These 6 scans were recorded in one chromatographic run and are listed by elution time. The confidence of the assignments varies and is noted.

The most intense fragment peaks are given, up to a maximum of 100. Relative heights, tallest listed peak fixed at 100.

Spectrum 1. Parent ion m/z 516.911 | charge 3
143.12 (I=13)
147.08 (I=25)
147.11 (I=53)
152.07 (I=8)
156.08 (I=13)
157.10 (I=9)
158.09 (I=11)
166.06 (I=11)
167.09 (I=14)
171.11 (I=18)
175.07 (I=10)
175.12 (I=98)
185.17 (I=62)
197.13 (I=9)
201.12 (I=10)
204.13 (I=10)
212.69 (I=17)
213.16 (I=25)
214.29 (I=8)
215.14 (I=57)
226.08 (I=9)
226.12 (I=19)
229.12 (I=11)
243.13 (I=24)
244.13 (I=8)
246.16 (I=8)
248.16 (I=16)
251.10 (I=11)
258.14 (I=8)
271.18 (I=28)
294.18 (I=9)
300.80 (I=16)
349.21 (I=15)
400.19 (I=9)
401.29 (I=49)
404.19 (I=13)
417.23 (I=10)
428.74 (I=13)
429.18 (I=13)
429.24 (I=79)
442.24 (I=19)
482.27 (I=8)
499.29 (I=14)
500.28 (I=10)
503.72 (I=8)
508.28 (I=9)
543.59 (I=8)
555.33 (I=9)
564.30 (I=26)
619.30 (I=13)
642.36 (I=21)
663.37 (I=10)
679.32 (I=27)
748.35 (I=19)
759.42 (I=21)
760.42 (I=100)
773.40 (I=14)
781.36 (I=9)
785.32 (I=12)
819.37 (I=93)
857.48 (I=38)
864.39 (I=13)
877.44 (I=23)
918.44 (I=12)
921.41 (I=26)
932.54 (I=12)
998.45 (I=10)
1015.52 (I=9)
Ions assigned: 147.11 -> y1 | 215.14 -> a2 | 243.13 -> b2 | 248.16 -> y2 | 442.24 -> y3 | 555.33 -> y4 | 642.36 -> y5 | 773.40 -> y6
Assignment: LESGM[+15.9949]QNMSIH[+57.0215]TK
Assignment confidence: 0.70
Measured neutral mass: 1547.711 Da

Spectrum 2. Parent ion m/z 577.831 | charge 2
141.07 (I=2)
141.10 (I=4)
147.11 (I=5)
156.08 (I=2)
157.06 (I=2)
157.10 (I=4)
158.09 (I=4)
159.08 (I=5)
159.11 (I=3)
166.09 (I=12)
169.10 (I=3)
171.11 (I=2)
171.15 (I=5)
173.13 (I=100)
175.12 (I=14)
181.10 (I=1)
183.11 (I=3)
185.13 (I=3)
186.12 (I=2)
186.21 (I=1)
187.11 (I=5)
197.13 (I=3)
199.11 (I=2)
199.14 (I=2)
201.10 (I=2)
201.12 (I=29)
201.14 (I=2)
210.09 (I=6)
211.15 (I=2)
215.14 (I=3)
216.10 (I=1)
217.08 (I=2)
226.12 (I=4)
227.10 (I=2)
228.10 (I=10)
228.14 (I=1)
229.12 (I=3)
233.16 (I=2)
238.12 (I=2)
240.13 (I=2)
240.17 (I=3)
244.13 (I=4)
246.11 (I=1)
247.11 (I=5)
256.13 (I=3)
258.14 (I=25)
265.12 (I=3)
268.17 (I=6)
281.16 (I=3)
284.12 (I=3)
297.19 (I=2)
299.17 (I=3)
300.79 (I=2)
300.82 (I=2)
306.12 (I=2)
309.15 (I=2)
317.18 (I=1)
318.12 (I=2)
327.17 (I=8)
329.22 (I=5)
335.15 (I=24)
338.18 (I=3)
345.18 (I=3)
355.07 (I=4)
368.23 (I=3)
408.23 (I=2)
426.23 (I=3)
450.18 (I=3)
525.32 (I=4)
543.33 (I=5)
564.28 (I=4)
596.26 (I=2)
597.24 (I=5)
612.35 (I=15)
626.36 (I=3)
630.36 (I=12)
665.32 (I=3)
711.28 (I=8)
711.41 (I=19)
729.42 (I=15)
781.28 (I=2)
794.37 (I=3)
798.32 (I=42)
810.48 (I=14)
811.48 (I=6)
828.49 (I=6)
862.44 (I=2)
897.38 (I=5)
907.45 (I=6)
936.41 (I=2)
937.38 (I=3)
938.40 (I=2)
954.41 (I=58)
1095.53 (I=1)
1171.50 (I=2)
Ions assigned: 141.07 -> b2-18 | 158.09 -> y1-17 | 159.08 -> b2 | 175.12 -> y1 | 210.09 -> b3-18 | 226.12 -> int VSG-18 | 228.10 -> b3 | 238.12 -> int SS[-18.0106]V-18 | 244.13 -> int VSG | 246.11 -> int SGT | 256.13 -> int SS[-18.0106]V | 268.17 -> int S[-18.0106]VV | 299.17 -> a4 | 309.15 -> b4-18 | 327.17 -> b4 | 345.18 -> int VSGT | 368.23 -> y3-17 | 408.23 -> b5-18 | 426.23 -> b5 | 525.32 -> y5-18 | 543.33 -> y5 | 630.36 -> y6 | 711.41 -> y7-18 | 729.42 -> y7 | 810.48 -> y8-18 | 828.49 -> y8
Assignment: ASS[-18.0106]VVVSGTPIR
Assignment confidence: 0.65
Competing matches: AS[-18.0106]SVVVSGTPIR [0.15]
Measured neutral mass: 1153.647 Da

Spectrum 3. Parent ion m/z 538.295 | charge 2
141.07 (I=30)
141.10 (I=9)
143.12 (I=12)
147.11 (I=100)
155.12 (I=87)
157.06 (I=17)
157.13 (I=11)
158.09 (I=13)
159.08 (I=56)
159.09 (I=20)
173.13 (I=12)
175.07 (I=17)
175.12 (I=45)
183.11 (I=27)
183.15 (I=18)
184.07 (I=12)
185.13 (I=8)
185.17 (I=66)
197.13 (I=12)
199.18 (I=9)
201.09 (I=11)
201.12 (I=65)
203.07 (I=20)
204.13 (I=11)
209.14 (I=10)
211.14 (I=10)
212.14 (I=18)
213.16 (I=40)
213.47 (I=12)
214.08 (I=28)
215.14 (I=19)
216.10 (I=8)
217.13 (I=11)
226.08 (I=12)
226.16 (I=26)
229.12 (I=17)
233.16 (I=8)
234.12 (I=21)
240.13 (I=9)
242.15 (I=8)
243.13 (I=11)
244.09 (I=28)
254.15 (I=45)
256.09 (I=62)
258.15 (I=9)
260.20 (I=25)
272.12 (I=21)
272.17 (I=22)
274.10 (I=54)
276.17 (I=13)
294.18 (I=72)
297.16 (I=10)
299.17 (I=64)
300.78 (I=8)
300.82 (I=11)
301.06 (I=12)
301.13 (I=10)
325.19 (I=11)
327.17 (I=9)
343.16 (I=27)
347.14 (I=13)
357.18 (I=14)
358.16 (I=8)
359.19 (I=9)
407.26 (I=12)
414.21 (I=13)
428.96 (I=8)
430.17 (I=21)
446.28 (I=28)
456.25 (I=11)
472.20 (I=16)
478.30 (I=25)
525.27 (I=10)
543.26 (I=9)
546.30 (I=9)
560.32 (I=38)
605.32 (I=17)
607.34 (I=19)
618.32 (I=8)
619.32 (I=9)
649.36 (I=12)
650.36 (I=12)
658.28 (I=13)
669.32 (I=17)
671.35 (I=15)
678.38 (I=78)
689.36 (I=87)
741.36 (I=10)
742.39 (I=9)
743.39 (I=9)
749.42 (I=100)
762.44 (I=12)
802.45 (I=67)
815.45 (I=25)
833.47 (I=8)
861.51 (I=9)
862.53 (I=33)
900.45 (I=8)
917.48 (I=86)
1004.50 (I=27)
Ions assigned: 147.11 -> y1 | 214.08 -> b3 | 276.17 -> y2-18 | 294.18 -> y2 | 299.17 -> a4 | 327.17 -> b4 | 407.26 -> y3 | 478.30 -> y4 | 607.34 -> y5 | 669.32 -> b8 | 678.38 -> y6 | 749.42 -> y7
Assignment: S[-18.0106]GSLAAEAIFK
Assignment confidence: 0.45
Competing matches: SGS[-18.0106]LAAEAIFK [0.45]
Measured neutral mass: 1074.575 Da

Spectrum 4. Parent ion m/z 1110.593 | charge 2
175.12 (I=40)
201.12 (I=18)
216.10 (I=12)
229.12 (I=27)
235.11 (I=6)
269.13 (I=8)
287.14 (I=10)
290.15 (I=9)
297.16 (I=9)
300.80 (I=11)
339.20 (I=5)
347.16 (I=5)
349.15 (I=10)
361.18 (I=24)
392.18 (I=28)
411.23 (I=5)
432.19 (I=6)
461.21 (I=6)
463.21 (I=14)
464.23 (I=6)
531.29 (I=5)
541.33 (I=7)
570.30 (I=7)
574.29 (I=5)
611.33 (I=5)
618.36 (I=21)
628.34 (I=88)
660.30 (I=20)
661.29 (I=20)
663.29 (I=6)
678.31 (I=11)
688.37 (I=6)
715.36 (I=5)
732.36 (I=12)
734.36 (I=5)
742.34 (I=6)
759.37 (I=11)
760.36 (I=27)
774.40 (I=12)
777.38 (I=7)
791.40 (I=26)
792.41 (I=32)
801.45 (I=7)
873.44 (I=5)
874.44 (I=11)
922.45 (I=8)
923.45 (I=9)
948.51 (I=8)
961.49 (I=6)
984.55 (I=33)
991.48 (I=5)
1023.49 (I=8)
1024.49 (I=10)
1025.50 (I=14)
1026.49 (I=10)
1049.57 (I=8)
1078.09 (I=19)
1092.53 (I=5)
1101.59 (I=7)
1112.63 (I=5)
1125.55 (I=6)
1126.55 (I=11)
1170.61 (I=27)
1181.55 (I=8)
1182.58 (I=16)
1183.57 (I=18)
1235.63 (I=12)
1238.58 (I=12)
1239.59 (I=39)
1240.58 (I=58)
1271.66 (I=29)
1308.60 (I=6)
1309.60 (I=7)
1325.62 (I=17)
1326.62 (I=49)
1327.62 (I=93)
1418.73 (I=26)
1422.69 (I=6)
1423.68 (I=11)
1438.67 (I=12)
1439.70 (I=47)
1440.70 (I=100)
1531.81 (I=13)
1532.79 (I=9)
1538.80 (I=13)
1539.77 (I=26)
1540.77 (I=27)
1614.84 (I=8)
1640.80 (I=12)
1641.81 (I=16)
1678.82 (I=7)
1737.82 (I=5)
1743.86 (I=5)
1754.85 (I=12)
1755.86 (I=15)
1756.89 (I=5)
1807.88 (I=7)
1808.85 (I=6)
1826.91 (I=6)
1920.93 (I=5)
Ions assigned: 175.12 -> y1 | 541.33 -> b5 | 688.37 -> b6 | 774.40 -> y7 | 801.45 -> b7 | 922.45 -> b17-17^2 | 948.51 -> b8 | 984.55 -> y9 | 1049.57 -> b9 | 1078.09 -> precursor-64^2 | 1101.59 -> precursor-17^2 | 1170.61 -> y11 | 1235.63 -> b11 | 1271.66 -> y12 | 1418.73 -> y13 | 1531.81 -> y14 | 1532.79 -> b14 | 1614.84 -> y15-64 | 1678.82 -> y15 | 1807.88 -> y16
Assignment: KVALEM[+15.9949]LFTGEPISAQEALR with an M+1 precursor
Assignment confidence: 0.99
Modified residues: oxidation on M6
Chemical formula: C98H163N25O31S
Measured neutral mass: 2219.171 Da (M+1 peak)

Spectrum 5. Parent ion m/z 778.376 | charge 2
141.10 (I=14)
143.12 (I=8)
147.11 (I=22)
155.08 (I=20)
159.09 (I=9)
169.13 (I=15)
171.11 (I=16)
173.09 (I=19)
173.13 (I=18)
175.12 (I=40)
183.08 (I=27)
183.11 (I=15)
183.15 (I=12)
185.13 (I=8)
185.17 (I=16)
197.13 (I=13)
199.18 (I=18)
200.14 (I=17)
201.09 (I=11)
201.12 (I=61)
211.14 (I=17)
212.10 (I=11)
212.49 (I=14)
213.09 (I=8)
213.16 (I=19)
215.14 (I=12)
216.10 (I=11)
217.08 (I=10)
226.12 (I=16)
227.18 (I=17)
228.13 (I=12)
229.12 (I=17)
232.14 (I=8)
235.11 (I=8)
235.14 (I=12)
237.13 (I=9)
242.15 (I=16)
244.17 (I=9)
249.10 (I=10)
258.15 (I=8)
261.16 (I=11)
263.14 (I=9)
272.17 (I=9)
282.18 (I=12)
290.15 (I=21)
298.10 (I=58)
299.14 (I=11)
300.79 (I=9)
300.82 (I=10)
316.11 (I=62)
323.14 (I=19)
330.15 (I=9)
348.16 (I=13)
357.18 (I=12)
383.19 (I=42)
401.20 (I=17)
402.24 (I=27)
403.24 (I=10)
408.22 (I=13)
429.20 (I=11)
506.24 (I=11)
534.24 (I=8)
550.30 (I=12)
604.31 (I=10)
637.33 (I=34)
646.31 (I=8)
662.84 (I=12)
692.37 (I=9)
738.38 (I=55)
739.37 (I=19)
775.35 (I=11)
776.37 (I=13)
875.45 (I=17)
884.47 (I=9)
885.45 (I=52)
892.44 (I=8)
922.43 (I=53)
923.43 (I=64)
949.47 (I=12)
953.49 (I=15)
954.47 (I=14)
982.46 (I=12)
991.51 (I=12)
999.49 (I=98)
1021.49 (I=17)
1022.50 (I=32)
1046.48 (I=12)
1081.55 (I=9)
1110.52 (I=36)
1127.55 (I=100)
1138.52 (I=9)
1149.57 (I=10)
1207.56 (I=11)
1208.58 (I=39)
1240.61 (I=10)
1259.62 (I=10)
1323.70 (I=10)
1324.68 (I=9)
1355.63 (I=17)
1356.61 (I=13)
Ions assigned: 173.09 -> a2 | 175.12 -> y1 | 183.08 -> b2-18 | 201.09 -> b2 | 290.15 -> y2 | 298.10 -> b3-18 | 316.11 -> b3 | 357.18 -> int DIQ | 401.20 -> a4 | 403.24 -> y3 | 429.20 -> b4 | 550.30 -> y4 | 637.33 -> y5 | 738.38 -> y6 | 885.45 -> y7 | 982.46 -> y8-17 | 999.49 -> y8 | 1110.52 -> y9-17 | 1127.55 -> y9
Assignment: EADIQNFTSFIS[+27.9949]R
Assignment confidence: 0.90
Modified residues: formylation on S12
Chemical formula: C68H102N18O24
Measured neutral mass: 1554.737 Da

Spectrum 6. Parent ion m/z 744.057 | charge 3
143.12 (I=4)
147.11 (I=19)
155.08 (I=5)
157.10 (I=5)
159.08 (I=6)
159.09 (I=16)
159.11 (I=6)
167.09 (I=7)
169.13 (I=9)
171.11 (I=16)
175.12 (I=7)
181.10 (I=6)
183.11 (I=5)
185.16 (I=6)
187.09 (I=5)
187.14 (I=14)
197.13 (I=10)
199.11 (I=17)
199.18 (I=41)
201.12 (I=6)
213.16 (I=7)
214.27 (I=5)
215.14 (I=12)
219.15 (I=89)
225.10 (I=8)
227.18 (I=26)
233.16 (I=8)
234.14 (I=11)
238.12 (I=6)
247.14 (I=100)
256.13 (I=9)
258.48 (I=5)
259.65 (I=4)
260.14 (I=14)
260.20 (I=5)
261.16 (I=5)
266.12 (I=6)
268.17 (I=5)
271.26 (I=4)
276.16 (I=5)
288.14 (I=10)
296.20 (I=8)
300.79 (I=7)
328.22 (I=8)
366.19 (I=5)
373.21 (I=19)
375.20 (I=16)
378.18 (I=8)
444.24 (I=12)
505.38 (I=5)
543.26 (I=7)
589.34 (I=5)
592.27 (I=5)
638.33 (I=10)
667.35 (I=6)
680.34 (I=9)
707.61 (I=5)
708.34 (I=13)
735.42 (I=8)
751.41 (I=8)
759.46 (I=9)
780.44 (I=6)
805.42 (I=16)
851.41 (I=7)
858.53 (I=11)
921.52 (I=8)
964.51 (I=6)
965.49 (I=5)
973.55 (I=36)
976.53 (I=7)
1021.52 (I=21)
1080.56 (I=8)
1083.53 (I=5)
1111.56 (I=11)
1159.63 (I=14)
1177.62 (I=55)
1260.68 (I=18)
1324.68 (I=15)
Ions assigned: 147.11 -> y1 | 219.15 -> a2 | 238.12 -> int PTG-18 | 247.14 -> b2 | 256.13 -> int PTG | 373.21 -> y3 | 444.24 -> y4 | 638.33 -> y5 | 751.41 -> y6 | 1080.56 -> y9 | 1177.62 -> y10 | 1324.68 -> y11
Assignment: VFVPTGFSAFPSELLH[+57.0215]APEK
Assignment confidence: 0.40
Measured neutral mass: 2229.149 Da

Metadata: The sample derives from Rattus norvegicus. The study asks how long-term dietary disulfiram changes the liver proteome in relation to its anti-obesity effects. Male Sprague-Dawley rats were fed standard diet alone or supplemented with a low or high dose of disulfiram for 12 weeks (8 per group). Livers were analysed by label-free proteomics. Sample details: strain: Sprague-Dawley; material: liver; treatment: disulfiram; dose: 100 mg/kg body weight; medium: standard diet; time: 12 weeks. Peptides were generated by digestion with trypsin. The fragmentation method was HCD, and the measurements were made on Q Exactive.